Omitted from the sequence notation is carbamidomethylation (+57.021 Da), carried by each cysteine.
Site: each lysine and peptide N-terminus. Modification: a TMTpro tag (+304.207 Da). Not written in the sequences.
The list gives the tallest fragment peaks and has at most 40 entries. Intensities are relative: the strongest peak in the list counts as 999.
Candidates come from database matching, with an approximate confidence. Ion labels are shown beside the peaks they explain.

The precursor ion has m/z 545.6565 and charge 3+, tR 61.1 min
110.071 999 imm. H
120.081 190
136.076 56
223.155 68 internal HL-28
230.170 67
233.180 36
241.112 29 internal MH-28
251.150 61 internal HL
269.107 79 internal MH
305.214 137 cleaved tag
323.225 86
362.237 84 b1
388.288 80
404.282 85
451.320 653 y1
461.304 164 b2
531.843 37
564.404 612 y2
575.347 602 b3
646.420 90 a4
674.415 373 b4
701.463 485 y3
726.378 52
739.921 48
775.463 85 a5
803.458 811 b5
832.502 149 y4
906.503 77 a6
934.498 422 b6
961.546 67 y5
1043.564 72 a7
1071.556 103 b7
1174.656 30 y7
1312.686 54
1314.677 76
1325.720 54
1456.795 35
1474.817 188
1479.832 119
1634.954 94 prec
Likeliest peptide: GVNVEMHLK (0.99)
Mods: only the fixed ones; Chemical formula: C60[13C]14H125N15[15N]4O19S; Precursor mass error: +0.4 ppm; Species: Rattus norvegicus; Order not fixed by the main ion series: none

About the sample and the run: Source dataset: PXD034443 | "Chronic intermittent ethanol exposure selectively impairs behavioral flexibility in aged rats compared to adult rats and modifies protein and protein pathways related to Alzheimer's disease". Biological source: Rattus norvegicus. Experimental condition: material: hippocampus; time: young adult (8 weeks old at start); tmt mix: ethanol gavage and water gavage rats; fraction: 7. Proteins were cut into peptides with trypsin. The measurements were made on Q Exactive HF.